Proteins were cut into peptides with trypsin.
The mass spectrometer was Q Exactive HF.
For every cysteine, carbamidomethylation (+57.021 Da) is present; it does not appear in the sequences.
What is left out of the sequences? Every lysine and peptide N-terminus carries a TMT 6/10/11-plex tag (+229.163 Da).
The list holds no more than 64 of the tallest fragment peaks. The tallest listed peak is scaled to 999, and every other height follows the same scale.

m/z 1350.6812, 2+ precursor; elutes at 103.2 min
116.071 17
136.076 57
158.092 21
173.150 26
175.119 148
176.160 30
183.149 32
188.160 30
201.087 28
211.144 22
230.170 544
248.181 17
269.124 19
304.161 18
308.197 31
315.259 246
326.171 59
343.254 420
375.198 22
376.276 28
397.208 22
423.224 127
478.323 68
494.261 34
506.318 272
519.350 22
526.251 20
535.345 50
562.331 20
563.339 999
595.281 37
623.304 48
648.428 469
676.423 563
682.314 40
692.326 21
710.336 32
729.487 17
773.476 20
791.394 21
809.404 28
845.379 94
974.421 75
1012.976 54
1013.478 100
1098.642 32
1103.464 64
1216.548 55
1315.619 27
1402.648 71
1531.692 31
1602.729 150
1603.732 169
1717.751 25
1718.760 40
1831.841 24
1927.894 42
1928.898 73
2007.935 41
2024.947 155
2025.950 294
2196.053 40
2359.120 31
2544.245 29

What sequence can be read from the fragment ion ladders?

With a charge of 2+, the precursor at m/z 1350.6812 amounts to 2699.348 Da as a neutral molecule.

From the C-terminus, the y series, with water plus one proton (19.018) as its origin:
y1 175.119: +156.101 = R
y2 304.161: +129.042 = E
y3 375.198: +71.037 = A
y5 595.281: +220.083 = a gap that could be G + Y
y6 682.314: +87.033 = S
y7 845.379: +163.065 = Y
y8 974.421: +129.042 = E
y9 1103.464: +129.043 = E
y10 1216.548: +113.084 = L/I
y11 1315.619: +99.071 = V
y12 1402.648: +87.029 = S
y13 1531.692: +129.044 = E
y14 1602.729: +71.037 = A
y15 1717.751: +115.022 = D
y17 1927.894: +210.143 = a gap that could be L/I + P
y18 2024.947: +97.053 = P
Last y ion to MH+: 675.41 = a gap, left open

b series read N-terminus first; origin at a proton (1.007):
b1 343.254: +342.247 = L/I with the terminal +229.16
b2 506.318: +163.064 = Y
b3 563.339: +57.021 = G
b4 676.423: +113.084 = L/I
b5 773.476: +97.053 = P
b(n) 1098.642: +325.166 = a gap, left open

What the steps support is LYGLP<210.143>DAESVLEEYS<220.083>AER; they leave the rest open. Read L as L or I.

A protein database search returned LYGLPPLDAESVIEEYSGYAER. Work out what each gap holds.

Gap 210.143 -> PL (210.137)
Gap 220.083 -> GY (220.085)
Calculated mass 2699.353 Da; observed 2699.348 Da.

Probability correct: 0.99
Interpreted peaks: imm. Y 136.076; y1-NH3 158.092; y1 175.119; int. LP-CO 183.149; int. AE 201.087; int. LP 211.144; whole tag 230.170; y2 304.161; int. LPP 308.197; a1 315.259; int. PLD 326.171; b1 343.254; y3 375.198; int. PLDA 397.208; int. PPLD 423.224; a2 478.323; int. PPLDA 494.261; b2 506.318; int. PLDAE 526.251; a3 535.345; b3 563.339; y5 595.281; int. PPLDAE 623.304; a4 648.428; b4 676.423; y6 682.314; b5 773.476; y7 845.379; y8 974.421; y18++ 1012.976; y18++ M+1 1013.478; b8 1098.642; y9 1103.464; y10 1216.548; y11 1315.619; y12 1402.648; y13 1531.692; y14 1602.729; y14 M+1 1603.732; y15 1717.751; y15 M+1 1718.760; y17 1927.894; y17 M+1 1928.898; y18-NH3 2007.935; y18 2024.947; y18 M+1 2025.950